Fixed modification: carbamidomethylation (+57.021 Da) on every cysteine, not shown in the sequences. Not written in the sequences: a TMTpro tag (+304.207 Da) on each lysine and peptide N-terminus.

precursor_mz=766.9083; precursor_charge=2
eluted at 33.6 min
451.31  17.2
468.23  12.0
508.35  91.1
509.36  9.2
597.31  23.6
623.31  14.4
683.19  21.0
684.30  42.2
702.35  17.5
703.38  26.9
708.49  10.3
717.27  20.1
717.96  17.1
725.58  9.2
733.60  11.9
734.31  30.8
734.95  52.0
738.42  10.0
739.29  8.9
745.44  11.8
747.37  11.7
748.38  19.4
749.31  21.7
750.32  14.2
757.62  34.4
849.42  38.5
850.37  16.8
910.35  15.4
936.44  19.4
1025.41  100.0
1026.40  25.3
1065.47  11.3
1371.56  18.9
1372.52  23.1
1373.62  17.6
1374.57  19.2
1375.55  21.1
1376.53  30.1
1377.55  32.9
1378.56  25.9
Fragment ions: {"y1": 451.31, "y2": 508.35, "y3": 623.31, "y5": 849.42, "y6": 936.44, "y7": 1065.47, "b1": 468.23, "b2": 597.31, "b3": 684.30, "b5": 910.35, "b6": 1025.41, "parent-H2O++": 757.62, "y2 isotope": 509.36, "y5 isotope": 850.37, "b6 isotope": 1026.40}
Likeliest peptide: YESPEN(+0.98)GK
Match confidence: near certain, 99%
Modifications: deamidation on N6 | Error: +0.3 ppm | Share of listed intensity explained: 48% | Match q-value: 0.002 | From protein: Myeloid cell nuclear differentiation antigen (MNDA, P41218) | Residues: 225-232 | Precursor neutral mass: 1531.802 Da

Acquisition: Organism of origin: Homo sapiens. The sample: material: retina (macular punch inferior to fovea); mixed in multiplex: post-mortem interval 12 h and 18 h, 7 donors; fraction: high pH fraction 20% acetonitrile. Proteins were subjected to digestion with trypsin. MS2 spectra: CID, acquired on Orbitrap Eclipse. Low-resolution MS/MS; allow 0.5 m/z on fragment masses.